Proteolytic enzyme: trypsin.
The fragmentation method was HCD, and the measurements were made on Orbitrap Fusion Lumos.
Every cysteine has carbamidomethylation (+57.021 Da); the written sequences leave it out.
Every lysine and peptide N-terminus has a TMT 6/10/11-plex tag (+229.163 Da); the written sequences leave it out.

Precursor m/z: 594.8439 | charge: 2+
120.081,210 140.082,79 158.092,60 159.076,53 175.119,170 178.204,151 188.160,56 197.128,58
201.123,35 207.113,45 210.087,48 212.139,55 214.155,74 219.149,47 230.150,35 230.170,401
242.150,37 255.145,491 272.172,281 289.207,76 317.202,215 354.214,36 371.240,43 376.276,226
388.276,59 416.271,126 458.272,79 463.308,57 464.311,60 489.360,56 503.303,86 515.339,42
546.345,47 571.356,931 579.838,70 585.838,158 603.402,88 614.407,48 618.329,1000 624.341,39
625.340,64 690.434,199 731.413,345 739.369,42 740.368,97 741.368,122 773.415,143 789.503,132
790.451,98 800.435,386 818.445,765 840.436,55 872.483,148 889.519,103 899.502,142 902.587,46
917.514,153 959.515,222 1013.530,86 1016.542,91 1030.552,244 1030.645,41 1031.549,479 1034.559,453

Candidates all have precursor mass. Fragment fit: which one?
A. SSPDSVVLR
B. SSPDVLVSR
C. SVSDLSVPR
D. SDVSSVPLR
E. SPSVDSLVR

Final answer: C, SVSDLSVPR. b and y ions matched to peaks: 3 for A, 3 for B, 14 for C, 5 for D and 3 for E.

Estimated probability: 0.99
Peaks accounted for:
y1 175.119
y2 272.172
y3 371.240
y4 458.272
y5 571.356
y7 773.415
y8 872.483
b1 317.202
b2 416.271
b3 503.303
b4 618.329
b5 731.413
b6 818.445
b7 917.514
y1-NH3 158.092
y2-NH3 255.145
y3-NH3 354.214
b6-H2O 800.435
b7-H2O 899.502
a1 289.207
a2 388.276
a6 790.451
a7 889.519
precursor-H2O++ 585.838
internal VP 197.128
internal LS 201.123
whole tag 230.170